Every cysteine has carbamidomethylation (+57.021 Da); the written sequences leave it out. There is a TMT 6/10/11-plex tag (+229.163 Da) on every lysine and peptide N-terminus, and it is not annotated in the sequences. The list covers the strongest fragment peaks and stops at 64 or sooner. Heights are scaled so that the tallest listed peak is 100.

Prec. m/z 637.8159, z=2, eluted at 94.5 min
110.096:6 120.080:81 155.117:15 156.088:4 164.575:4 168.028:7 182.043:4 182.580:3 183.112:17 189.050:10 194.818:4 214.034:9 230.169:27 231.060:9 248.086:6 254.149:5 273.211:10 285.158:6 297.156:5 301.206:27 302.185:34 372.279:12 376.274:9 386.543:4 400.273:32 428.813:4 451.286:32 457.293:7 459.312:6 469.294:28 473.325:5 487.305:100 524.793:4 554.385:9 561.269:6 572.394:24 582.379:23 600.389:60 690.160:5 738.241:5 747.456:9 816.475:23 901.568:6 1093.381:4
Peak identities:
248.086 y2
301.206 b1
400.273 b2
487.305 b3
600.389 b4
747.456 b5
231.060 y2-NH3
469.294 b3-H2O
582.379 b4-H2O
816.475 b6-H3PO4
273.211 a1
372.279 a2
459.312 a3
572.394 a4
120.080 imm F
230.169 whole tag
Call: AVSLFS(ph)LND
Posterior probability: 0.99
Modified residues: phosphorylation on S6 | Molecular formula: C51[13C]4H89N11[15N]O20P | Theoretical neutral mass: 1273.6158 Da | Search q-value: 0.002 | Protein: Signal-induced proliferation-associated 1-like protein 3 (SIPA1L3, O60292)

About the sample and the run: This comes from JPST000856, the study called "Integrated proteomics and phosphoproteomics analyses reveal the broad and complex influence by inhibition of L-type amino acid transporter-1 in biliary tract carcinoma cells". Species of origin: Homo sapiens. Conditions of this sample: strain: HuCCT1; material: biliary tract cancer cells; extract: IMAC phosphopeptide enrichment. The digestion used trypsin. Spectra were acquired on Q Exactive.